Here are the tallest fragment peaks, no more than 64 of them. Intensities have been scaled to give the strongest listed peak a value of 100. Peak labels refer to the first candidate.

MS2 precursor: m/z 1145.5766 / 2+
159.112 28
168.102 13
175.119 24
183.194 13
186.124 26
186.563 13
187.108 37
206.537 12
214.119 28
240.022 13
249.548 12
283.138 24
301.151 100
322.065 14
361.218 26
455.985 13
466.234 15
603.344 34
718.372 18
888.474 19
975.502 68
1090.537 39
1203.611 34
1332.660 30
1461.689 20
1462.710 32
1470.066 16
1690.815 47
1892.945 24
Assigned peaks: y_1 at 175.119; y_3 at 361.218; y_5 at 603.344; y_6 at 718.372; y_8 at 888.474; y_9 at 975.502; y_10 at 1090.537; y_11 at 1203.611; y_12 at 1332.660; y_13 at 1461.689; y_15 at 1690.815; b_2 at 187.108; b_3 at 301.151; b_3-H2O at 283.138; a_2 at 159.112; int(VN-CO) at 186.124; int(VN) at 214.119
Sequence: SVNVSLTQEELDSGLDELSVR, 99%
Mods: none
Formula: C95H160N26O39
Theoretical neutral mass: 2289.1336 Da
Error: +2.2 ppm
Share of listed intensity explained: 76%
Cleavages seen: 13 of 20
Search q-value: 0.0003
Protein: PALM2-AKAP2 fusion protein (PALM2AKAP2, Q9Y2D5)
Residues: 692-712
Protein's organism: Homo sapiens
Neutral mass: 2289.139 Da

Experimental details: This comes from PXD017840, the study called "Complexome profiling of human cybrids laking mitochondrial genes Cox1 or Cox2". The sample material stems from Homo sapiens. Conditions of this sample: run type: fraction series; strain: 143B osteosarcoma-derived cybrid; genotype: lacking mitochondrial MT-CO1 (Cox1); extract: blue-native gel slice, in-gel tryptic digest; fraction: 32. Proteolysis: trypsin. Instrument used: Q Exactive. Fragmentation used: HCD.